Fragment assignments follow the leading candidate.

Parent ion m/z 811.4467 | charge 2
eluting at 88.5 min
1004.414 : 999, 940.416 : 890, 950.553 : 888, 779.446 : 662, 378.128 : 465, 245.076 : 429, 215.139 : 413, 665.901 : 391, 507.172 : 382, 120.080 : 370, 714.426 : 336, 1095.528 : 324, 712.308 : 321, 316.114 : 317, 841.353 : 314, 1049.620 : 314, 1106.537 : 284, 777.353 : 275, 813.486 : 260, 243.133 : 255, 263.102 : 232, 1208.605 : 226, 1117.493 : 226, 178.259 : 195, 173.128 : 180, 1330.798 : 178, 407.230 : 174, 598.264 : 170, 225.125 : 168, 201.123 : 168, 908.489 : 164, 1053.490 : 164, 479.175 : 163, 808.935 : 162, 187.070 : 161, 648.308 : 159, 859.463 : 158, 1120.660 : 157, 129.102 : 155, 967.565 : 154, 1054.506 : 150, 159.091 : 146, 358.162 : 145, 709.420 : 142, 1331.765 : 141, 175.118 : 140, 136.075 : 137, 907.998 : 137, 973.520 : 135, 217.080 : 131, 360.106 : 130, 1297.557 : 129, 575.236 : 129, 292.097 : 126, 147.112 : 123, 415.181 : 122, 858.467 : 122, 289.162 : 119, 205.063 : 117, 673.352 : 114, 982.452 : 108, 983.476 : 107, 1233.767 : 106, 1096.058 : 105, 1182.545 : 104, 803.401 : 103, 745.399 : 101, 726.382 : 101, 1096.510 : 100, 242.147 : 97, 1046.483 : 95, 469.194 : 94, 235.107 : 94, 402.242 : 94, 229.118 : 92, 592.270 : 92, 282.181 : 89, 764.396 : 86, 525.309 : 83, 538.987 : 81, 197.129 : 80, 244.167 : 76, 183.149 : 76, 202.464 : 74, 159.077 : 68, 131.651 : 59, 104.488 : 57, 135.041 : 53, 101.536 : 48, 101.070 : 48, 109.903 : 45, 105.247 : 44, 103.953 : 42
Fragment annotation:
175.12	y1
289.16	y3
402.24	y4
714.43	y7
813.49	y8
950.55	y9
1049.62	y10
525.31	y10^2
1120.66	y11
1330.80	y13
665.90	y13^2
709.42	y14^2
205.06	b2
292.10	b3
745.40	b8-CH4SO
779.45	p-CH4SO^2
First choice: GM(ox)SPLAVHVVNVLGGR - 99%
Molecular formula: C70H120N22O20S | Share of listed intensity explained: 23% | Cleavages seen: 10 of 15 | Stretches of unproven order: G1-M2, P4-L5, V10-V12
Probable co-eluting peptide: FDDEIYENFM(ox)ER/2 at m/z 812.34, with b2 263.10, b3 378.13, b4 507.17, y4 598.26, y5 712.31, y6 841.35, y7 1004.41, y8 1117.49

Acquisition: The sample: organism: Saccharomyces cerevisiae. The protein sample was treated with trypsin for digestion. Fragmentation | HCD.